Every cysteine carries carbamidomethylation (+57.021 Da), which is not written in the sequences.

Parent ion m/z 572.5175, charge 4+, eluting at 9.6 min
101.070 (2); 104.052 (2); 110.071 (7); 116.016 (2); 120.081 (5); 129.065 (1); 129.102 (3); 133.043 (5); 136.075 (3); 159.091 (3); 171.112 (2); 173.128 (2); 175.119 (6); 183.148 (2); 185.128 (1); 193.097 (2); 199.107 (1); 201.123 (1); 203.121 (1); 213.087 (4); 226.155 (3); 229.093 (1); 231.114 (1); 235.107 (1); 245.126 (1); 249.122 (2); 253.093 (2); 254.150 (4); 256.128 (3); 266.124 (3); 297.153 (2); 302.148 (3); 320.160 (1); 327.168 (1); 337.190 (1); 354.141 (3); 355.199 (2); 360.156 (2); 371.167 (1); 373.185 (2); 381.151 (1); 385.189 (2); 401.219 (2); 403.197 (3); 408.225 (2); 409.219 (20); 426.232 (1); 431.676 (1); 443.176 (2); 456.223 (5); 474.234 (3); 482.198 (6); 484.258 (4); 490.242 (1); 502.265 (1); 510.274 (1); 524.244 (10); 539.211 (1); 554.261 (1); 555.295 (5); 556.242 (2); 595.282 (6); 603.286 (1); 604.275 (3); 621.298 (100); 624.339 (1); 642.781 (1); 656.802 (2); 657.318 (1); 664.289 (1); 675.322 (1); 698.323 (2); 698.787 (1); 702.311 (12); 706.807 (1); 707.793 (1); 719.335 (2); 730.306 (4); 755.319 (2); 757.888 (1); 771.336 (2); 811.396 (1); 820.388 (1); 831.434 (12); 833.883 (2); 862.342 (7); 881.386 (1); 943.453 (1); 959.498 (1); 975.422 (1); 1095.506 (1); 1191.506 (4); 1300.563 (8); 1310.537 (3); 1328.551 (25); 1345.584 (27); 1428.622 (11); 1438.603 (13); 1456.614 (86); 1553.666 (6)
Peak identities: {"175.119": "y1 +R", "409.219": "y3 +FS", "524.244": "y4 +D", "621.298": "y5 +P", "831.434": "y7 +PL", "959.498": "y8 +Q", "226.155": "b2 +KP", "702.311": "b6", "862.342": "b7 +C", "431.676": "b7++", "975.422": "b8 +L", "1191.506": "b10 +TD", "1328.551": "b11 +H", "1456.614": "b12 +Q", "1553.666": "b13 +P", "833.883": "b14++ +L", "245.126": "y2-NH3", "603.286": "y5-H2O", "604.275": "y5-NH3", "302.148": "y5-H2O++", "1310.537": "b11-H2O", "1438.603": "b12-H2O", "1300.563": "a11", "1428.622": "a12", "171.112": "internal PT-CO", "199.107": "internal PT", "213.087": "internal PD", "235.107": "internal FS", "253.093": "internal DH", "266.124": "internal HQ", "354.141": "internal TDH", "360.156": "internal PDF", "381.151": "internal DHQ", "443.176": "internal PTED", "482.198": "internal TDHQ", "101.070": "Imm-Q", "104.052": "Imm-M", "110.071": "Imm-H", "120.081": "Imm-F", "133.043": "Imm-C(cam)"}
Peptide call: KPTEDMCLTDHQPLPDFSR (prob. 0.99)
Modifications: only the fixed ones | Molecular formula: C97H151N27O33S2 | Theoretical neutral mass: 2286.0409 Da | Bond coverage: 12 of 18 | Precursor neutral mass: 2286.041 Da | Residues the ladder does not order: K1-P2, T3-M6, T9-D10, F17-S18

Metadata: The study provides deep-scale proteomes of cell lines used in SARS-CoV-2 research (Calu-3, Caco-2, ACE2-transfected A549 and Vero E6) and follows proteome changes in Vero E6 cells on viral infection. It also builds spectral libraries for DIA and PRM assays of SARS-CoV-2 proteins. Digested with trypsin. The mass spectrometer used for acquisition was Orbitrap Fusion Lumos.